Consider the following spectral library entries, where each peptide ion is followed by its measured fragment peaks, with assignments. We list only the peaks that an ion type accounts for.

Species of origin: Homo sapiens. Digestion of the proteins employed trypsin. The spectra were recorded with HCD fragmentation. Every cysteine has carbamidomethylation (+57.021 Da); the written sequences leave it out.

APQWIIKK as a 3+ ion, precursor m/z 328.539
<pre>
129.10;100 = y1-H2O
304.86;71 = y7 3+
147.11;45 = y1
275.21;31 = y2
130.09;30 = y1-NH3
388.29;30 = y3
412.20;29 = internal-PQW
399.75;27 = y6-NH3 2+
456.79;25 = y7 2+
141.10;22 = a2
687.45;19 = y5
525.28;17 = internal-PQWI
501.37;14 = y4
169.10;11 = b2
257.20;10 = y2-H2O
101.07;9 = imm. Q
159.09;7 = imm. W
815.51;6 = y6
194.65;4 = y3 2+
798.48;4 = y6-NH3
344.23;4 = y5 2+
413.25;4 = internal-WII
258.18;2 = y2-NH3
408.26;2 = y6 2+
483.23;2 = b4
370.28;2 = y3-H2O
</pre>
Match probability: 99%

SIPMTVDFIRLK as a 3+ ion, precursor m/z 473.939
<pre>
173.13;100 = a2
991.59;33 = y8
791.48;28 = y6
201.11;28 = internal-PM-CO
610.35;24 = y10 2+
676.45;18 = y5
229.10;18 = internal-PM
407.23;17 = y10 3+
201.12;15 = b2
890.55;14 = y7
330.15;11 = internal-PMT
561.82;11 = y9 2+
496.30;10 = y8 2+
1122.64;9 = y9
529.38;8 = y4
416.30;8 = y3
338.73;8 = y5 2+
544.24;7 = internal-PMTVD
601.34;6 = y10-H2O 2+
120.08;6 = imm. F
312.14;5 = internal-PMT-H2O
129.10;4 = y1-H2O
147.11;4 = y1
233.10;3 = internal-MT
445.78;3 = y7 2+
429.22;2 = b4
552.82;2 = y9-H2O 2+
205.10;2 = internal-MT-CO
316.15;2 = internal-TVD
260.20;2 = y2
130.09;2 = y1-NH3
411.21;2 = b4-H2O
215.08;2 = internal-MT-H2O
396.24;2 = y6 2+
1104.62;2 = y9-H2O
399.27;1 = y3-NH3
659.43;1 = y5-NH3
773.46;1 = y6-H2O
532.29;1 = internal-DFIR
487.30;1 = y8-H2O 2+
447.19;1 = internal-MTVD
</pre>
Match probability: 99%

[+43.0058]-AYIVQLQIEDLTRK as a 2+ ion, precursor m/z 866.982
<pre>
391.20;100 = b3
278.11;81 = b2
1243.70;56 = y10
490.27;48 = b4
1342.77;45 = y11
1115.64;43 = y9
1002.56;43 = y8
136.08;29 = imm. Y
874.50;24 = y7
761.41;22 = y6
671.89;20 = y11 2+
809.96;15 = y13 2+
517.35;15 = y4
731.41;14 = b6
858.47;14 = precursor-NH3 2+
363.20;13 = a3
728.43;13 = y12 2+
1226.68;11 = y10-NH3
632.37;11 = y5
618.32;10 = b5
622.35;9 = y10 2+
985.54;8 = y8-NH3
984.55;6 = y8-H2O
341.22;6 = internal-IVQ
1455.86;6 = y12
228.13;6 = internal-VQ
613.84;5 = y10-NH3 2+
404.26;5 = y3
1325.74;5 = y11-NH3
303.21;4 = y2
147.11;4 = y1
1225.68;4 = y10-H2O
972.55;4 = b8
277.15;4 = internal-YI
613.35;3 = y10-H2O 2+
504.28;3 = internal-YIVQ
129.10;3 = y1-H2O
1098.61;3 = y9-NH3
250.12;3 = a2
249.16;3 = internal-YI-CO
719.91;3 = y12-NH3 2+
857.97;3 = precursor-H2O 2+
370.21;3 = internal-QLQ
185.16;2 = internal-IV-CO
469.28;2 = internal-VQLQ
213.16;2 = internal-IV
1586.85;2 = b13
1324.76;1 = y11-H2O
130.09;1 = y1-NH3
</pre>
Match probability: 99%

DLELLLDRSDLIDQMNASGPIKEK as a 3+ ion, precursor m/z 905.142
<pre>
358.16;100 = b3
201.12;89 = a2
229.12;72 = b2
943.52;70 = y9
471.25;60 = b4
1283.69;59 = b11
758.44;50 = y7
899.47;45 = precursor-NH3 3+
1065.55;43 = y19 2+
1170.60;40 = b10
1122.09;37 = y20 2+
1396.77;36 = b12
1317.65;35 = y12
404.25;33 = y3
584.33;31 = b5
659.33;31 = y12 2+
1074.56;30 = y10
147.11;30 = y1
1511.80;29 = b13
671.41;28 = y6
829.48;28 = y8
276.16;28 = y2
101.07;27 = imm. Q
129.10;24 = y1-H2O
104.05;23 = imm. M
601.81;21 = y11 2+
1178.63;21 = y21 2+
1057.54;19 = y10-NH3
642.35;19 = b11 2+
899.14;18 = precursor-H2O 3+
978.49;18 = b17 2+
102.06;16 = imm. E
244.09;16 = internal-DQ
1009.01;16 = y18 2+
1243.16;16 = y22 2+
537.78;15 = y10 2+
593.30;15 = y11-NH3 2+
951.49;15 = y17 2+
1639.86;15 = b14
258.14;15 = y2-H2O
1202.62;14 = y11
698.89;14 = b12 2+
614.39;14 = y5
715.87;13 = y13 2+
886.45;13 = b15 2+ isotope
130.09;12 = y1-NH3
585.80;12 = b10 2+
243.13;12 = internal-LE
1057.04;11 = y19-NH3 2+
1113.59;11 = y20-NH3 2+
772.41;10 = y14 2+
592.81;10 = y11-H2O 2+
472.27;10 = y9 2+
866.79;9 = y23 3+
756.40;9 = b13 2+
820.43;9 = b14 2+
357.18;9 = internal-IDQ
786.09;9 = y21 3+
1300.62;9 = y12-NH3
1170.12;9 = y21-NH3 2+
885.95;9 = b15 2+
1284.15;9 = b23 2+
829.11;8 = y22 3+
1000.49;8 = y18-NH3 2+
926.49;8 = y9-NH3
697.41;8 = b6
1185.59;8 = y11-NH3
127.09;7 = internal-GP-CO
215.14;7 = internal-LE-CO
155.08;6 = internal-GP
968.54;6 = b8
1770.89;6 = b15
1234.64;6 = y22-NH3 2+
327.20;6 = y6-H2O 2+
</pre>
Match probability: 99%